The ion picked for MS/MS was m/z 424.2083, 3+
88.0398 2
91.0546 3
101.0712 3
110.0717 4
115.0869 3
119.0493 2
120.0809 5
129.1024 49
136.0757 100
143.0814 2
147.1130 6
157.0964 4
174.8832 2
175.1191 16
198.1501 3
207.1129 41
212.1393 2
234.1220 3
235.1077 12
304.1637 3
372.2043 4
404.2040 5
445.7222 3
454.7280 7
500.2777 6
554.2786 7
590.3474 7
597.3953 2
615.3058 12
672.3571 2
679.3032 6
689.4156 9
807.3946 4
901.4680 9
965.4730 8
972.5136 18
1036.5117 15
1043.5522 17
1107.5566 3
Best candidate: YAAGTKDM[Oxidation]LER, probability 99%
Calculated monoisotopic mass: 1269.6023 Da; Share of listed intensity explained: 70%; Cleavages seen: 8 of 10; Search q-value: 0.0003; Neutral mass: 1269.603 Da
Identified fragments:
ion	m/z
Imm-D	88.04
AA-28 internal	115.09
Imm-Y	136.08
AA internal	143.08
y1	175.12
a2	207.11
b2	235.11
y2	304.16
y6-64^2	372.20
y6^2	404.20
y7-18^2	445.72
y7^2	454.73
y10^2	554.28
y5-64	615.31
y5	679.30
y6	807.39
y8	965.47
y9-64	972.51
y9	1036.51
y10-64	1043.55
y10	1107.56

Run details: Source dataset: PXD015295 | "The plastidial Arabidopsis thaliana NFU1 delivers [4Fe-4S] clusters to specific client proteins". This one is from Arabidopsis thaliana. Recorded for this sample: material: seedlings; time: 14 days; extract: anti-GFP co-immunoprecipitate. The protein sample was treated with trypsin for digestion. Instrument for these spectra: Q Exactive. Fragments with a clear isotope pattern were recalculated as singly charged ions.